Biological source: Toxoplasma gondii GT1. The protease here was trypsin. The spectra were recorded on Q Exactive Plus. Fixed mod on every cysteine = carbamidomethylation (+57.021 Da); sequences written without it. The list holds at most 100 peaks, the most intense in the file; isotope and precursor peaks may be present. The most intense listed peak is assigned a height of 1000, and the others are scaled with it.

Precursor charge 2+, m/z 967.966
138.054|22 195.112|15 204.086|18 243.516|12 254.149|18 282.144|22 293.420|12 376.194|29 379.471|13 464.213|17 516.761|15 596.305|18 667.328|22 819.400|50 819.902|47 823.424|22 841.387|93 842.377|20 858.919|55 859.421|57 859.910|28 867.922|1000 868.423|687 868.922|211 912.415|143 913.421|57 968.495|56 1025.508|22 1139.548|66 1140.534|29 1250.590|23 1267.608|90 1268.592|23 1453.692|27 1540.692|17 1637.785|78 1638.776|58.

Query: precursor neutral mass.
It comes to 1933.917 Da, via (m/z − 1.00728) × 2.

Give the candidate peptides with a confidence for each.
EAPPSSVQNLASSYQSGGR
Posterior probability: 0.99
Competing matches: nothing close

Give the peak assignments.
[(376.194, "y4"), (667.328, "y6"), (841.387, "y8"), (912.415, "y9"), (1025.508, "y10"), (1139.548, "y11"), (1267.608, "y12"), (1453.692, "y14"), (1637.785, "y16"), (819.400, "y16^2+"), (867.922, "y17^2+"), (1268.592, "b13"), (858.919, "y17-H2O^2+"), (464.213, "b5-H2O"), (1250.590, "b13-H2O"), (195.112, "int PP"), (282.144, "int PPS"), (596.305, "int PPSSVQ"), (819.902, "y16^2+ 13C"), (859.421, "y17-H2O^2+ 13C"), (868.423, "y17^2+ 13C"), (868.922, "y17^2+ 13C2"), (913.421, "y9 13C"), (1638.776, "y16 13C")]

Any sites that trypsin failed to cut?
None present.